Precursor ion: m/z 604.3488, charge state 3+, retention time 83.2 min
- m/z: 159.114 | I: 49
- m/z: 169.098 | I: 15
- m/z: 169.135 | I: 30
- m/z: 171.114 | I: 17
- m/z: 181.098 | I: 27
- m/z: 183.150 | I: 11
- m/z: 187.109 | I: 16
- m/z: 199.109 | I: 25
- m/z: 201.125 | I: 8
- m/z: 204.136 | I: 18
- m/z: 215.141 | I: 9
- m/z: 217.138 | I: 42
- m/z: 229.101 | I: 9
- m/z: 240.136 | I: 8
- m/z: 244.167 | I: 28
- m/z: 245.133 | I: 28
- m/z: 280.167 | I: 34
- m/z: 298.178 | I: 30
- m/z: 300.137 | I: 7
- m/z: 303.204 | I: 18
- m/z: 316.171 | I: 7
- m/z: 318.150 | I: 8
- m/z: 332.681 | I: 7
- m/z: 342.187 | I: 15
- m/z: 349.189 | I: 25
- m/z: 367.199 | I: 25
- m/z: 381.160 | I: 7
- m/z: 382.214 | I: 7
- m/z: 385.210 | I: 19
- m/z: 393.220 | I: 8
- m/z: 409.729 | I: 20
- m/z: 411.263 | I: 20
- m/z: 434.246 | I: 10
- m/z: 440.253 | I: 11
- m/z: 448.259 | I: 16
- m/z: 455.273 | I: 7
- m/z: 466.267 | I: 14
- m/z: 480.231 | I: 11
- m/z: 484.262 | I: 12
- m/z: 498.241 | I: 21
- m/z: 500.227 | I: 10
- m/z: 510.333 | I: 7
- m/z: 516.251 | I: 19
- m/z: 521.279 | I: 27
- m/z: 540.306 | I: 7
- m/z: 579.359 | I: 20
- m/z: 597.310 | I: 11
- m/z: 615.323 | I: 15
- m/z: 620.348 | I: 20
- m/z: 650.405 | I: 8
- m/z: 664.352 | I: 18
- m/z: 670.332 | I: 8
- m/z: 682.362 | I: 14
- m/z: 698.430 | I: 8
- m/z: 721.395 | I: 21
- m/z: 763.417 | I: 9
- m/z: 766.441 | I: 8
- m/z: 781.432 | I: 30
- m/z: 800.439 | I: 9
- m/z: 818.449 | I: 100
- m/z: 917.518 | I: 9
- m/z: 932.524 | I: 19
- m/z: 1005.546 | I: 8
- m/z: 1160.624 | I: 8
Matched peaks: y(2) at 204.136; y(3) at 303.204; y(4) at 434.246; y(5) at 521.279; y(6) at 620.348; y(7) at 721.395; y(8) at 818.449; y(8)++ at 409.729; y(9) at 917.518; b(2) at 245.133; b(3) at 316.171; b(5) at 484.262; b(7) at 682.362; b(8) at 781.432; y(2)-NH3 at 187.109; y(8)-H2O at 800.439; b(7)-H2O at 664.352; b(8)-H2O at 763.417; a(2) at 217.138; int(APA) at 240.136; int(PTV-H2O) at 280.167; int(PTV) at 298.178; int(MAP) at 300.137; int(VSM) at 318.150; int(PAPT) at 367.199; int(PTVS) at 385.210; int(PTVL) at 411.263; int(PAPTV) at 466.267; int(PTVLV) at 510.333; int(PTVSM) at 516.251; int(PTVSMV) at 615.323
Possible peptides:
#1 IMAPAPTVLVPTVSMVGK | firm
PTMs: none
Molecular formula: C82H143N19O22S2
Calculated mass: 1810.0096 Da

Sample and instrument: The sample was taken from Homo sapiens. Sample conditions: extract: multiplexed inhibitor bead enrichment, on-bead trypsin digestion; method: Q Exactive LC-MS/MS. Precursor fragmentation: HCD.